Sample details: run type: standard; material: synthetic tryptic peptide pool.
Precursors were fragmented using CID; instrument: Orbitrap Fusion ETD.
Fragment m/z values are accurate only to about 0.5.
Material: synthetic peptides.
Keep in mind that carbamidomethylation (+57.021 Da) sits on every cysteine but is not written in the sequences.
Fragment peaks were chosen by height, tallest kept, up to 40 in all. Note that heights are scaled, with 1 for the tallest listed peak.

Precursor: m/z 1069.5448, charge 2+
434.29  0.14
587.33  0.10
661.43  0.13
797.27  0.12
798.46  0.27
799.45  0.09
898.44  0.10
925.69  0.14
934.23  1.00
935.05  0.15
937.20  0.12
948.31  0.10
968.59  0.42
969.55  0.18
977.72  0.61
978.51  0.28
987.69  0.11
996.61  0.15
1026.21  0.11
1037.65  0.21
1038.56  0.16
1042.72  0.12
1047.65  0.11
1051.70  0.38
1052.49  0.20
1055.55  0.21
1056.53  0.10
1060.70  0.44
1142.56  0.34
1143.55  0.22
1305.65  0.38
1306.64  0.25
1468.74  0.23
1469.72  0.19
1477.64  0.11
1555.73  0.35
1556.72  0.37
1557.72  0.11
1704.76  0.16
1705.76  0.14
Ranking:
- SPSPTLSYYSSGLHNISVTK	firm
Modified residues: none | Calculated mass: 2137.0691 Da | Matched intensity: 75% | Bonds covered: 12 of 19 | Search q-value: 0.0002 | Neutral mass: 2137.075 Da | Order not shown by the fragments: P4-L6, G12-L13, N15-I16, S17-K20
Annotated peaks: 434.29 [y4+]; 661.43 [y6+]; 798.46 [y7+]; 799.45 [y7+ M+1]; 934.23 [y17++]; 968.59 [y9+]; 969.55 [y9+ M+1]; 977.72 [y18++]; 996.61 [b19++ or b9+]; 1026.21 [y19++]; 1037.65 [y10-H2O+]; 1055.55 [y10+]; 1056.53 [y10+ M+1]; 1060.70 [precursor-H2O++]; 1142.56 [y11+]; 1143.55 [y11+ M+1]; 1305.65 [y12+]; 1306.64 [y12+ M+1]; 1468.74 [y13+]; 1469.72 [y13+ M+1]; 1477.64 [b14+]; 1555.73 [y14+]; 1556.72 [y14+ M+1]; 1704.76 [b16+]; 1705.76 [b16+ M+1]